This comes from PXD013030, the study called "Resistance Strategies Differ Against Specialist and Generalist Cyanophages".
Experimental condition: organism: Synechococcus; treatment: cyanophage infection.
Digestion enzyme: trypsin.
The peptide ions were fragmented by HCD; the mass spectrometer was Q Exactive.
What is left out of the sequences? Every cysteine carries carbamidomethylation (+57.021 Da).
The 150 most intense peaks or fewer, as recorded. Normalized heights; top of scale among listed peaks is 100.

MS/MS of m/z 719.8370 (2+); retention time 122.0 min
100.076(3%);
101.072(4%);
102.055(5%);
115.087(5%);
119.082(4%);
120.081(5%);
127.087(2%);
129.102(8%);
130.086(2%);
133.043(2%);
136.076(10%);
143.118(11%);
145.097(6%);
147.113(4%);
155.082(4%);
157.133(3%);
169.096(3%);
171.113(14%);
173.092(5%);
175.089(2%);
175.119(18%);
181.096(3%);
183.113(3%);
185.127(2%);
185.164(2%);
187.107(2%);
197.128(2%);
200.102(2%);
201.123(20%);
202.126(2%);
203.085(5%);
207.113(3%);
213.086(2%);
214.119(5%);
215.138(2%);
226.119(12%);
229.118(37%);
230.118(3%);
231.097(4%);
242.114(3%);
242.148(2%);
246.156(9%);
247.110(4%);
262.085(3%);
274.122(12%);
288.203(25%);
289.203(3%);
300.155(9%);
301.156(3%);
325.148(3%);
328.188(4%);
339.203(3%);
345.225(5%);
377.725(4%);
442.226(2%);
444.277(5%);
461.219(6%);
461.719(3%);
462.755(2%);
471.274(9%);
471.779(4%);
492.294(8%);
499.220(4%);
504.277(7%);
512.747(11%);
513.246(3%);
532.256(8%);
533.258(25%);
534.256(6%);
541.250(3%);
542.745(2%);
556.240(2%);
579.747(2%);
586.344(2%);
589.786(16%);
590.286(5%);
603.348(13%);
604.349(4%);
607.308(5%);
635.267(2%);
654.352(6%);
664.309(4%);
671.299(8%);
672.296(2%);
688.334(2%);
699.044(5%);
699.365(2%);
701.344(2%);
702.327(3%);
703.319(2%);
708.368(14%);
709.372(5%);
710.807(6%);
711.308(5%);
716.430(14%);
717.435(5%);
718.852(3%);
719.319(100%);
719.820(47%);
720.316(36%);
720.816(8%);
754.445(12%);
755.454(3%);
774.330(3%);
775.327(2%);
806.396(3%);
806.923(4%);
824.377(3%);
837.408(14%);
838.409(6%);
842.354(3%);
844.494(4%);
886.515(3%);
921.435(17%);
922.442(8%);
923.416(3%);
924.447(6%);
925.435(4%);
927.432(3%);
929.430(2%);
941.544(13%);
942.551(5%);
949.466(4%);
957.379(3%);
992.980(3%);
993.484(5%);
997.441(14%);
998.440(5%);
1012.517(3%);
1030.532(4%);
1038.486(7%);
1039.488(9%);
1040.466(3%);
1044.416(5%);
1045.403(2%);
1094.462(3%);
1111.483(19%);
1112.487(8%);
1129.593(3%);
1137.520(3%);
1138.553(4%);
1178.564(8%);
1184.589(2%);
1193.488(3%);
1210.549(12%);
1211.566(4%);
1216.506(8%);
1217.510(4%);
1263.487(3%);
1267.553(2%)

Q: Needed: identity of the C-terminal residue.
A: Arginine (R).

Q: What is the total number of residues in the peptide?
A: It contains 12 residues.

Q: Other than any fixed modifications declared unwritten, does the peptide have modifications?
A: No, none.

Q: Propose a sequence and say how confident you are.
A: VEVNCETDFVAR
Conf.: 99%
Also possible: none

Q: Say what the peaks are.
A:
imm(E): 102.055
imm(F): 120.081
imm(C(cam)): 133.043
y1: 175.119
a2: 201.123
a2 iso1: 202.126
b2: 229.118
y2: 246.156
b3: 328.188
y3: 345.225
b4: 442.226
y4: 492.294
y8(2+): 499.220
y9(2+): 556.240
y6: 708.368
y6 iso1: 709.372
y7: 837.408
y7 iso1: 838.409
y8: 997.441
y8 iso1: 998.440
b9: 1094.462
y9: 1111.483
y9 iso1: 1112.487
y10: 1210.549